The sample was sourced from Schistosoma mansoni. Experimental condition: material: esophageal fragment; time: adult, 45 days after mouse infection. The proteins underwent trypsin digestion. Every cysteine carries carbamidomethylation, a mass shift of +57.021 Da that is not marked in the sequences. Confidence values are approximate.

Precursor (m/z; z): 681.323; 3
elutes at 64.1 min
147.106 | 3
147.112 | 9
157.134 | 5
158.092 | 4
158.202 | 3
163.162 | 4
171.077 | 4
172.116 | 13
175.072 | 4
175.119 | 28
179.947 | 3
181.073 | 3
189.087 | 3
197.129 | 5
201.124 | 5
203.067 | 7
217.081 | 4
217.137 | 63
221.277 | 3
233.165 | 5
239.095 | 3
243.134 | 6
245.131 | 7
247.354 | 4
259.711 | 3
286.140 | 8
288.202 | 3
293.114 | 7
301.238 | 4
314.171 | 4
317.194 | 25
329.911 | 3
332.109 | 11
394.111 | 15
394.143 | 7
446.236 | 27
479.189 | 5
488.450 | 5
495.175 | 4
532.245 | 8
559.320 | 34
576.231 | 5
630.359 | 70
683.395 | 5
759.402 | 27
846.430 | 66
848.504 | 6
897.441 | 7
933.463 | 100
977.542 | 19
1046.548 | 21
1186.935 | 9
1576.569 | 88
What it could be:
#1 MISDEYEQLSSEALEAAR - fairly high, 90%
Modified residues: none
Calculated mass: 2040.9310 Da
Intensity explained: 67%
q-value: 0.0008
Neutral mass: 2040.947 Da
Residues whose order the peaks leave open: M1-I2, S3-E5, Y6-Q8
Marked peaks:
147.106 | 3 <none>
147.112 | 9 <none>
157.134 | 5 <none>
158.092 | 4 <y1-NH3>
158.202 | 3 <none>
163.162 | 4 <none>
171.077 | 4 <none>
172.116 | 13 <none>
175.072 | 4 <int SS>
175.119 | 28 <y1>
179.947 | 3 <none>
181.073 | 3 <none>
189.087 | 3 <int SE-CO>
197.129 | 5 <none>
201.124 | 5 <int IS>
203.067 | 7 <int SD>
217.081 | 4 <int SE>
217.137 | 63 <a2>
221.277 | 3 <none>
233.165 | 5 <none>
239.095 | 3 <none>
243.134 | 6 <int LE>
245.131 | 7 <b2>
247.354 | 4 <none>
259.711 | 3 <none>
286.140 | 8 <none>
288.202 | 3 <none>
293.114 | 7 <int EY>
301.238 | 4 <none>
314.171 | 4 <int EAL>
317.194 | 25 <y3>
329.911 | 3 <none>
332.109 | 11 <int SDE>
394.111 | 15 <none>
394.143 | 7 <none>
446.236 | 27 <y4>
479.189 | 5 <none>
488.450 | 5 <none>
495.175 | 4 <int SDEY>
532.245 | 8 <none>
559.320 | 34 <y5>
576.231 | 5 <b5>
630.359 | 70 <y6>
683.395 | 5 <none>
759.402 | 27 <y7>
846.430 | 66 <y8>
848.504 | 6 <none>
897.441 | 7 <none>
933.463 | 100 <y9>
977.542 | 19 <none>
1046.548 | 21 <y10>
1186.935 | 9 <none>
1576.569 | 88 <none>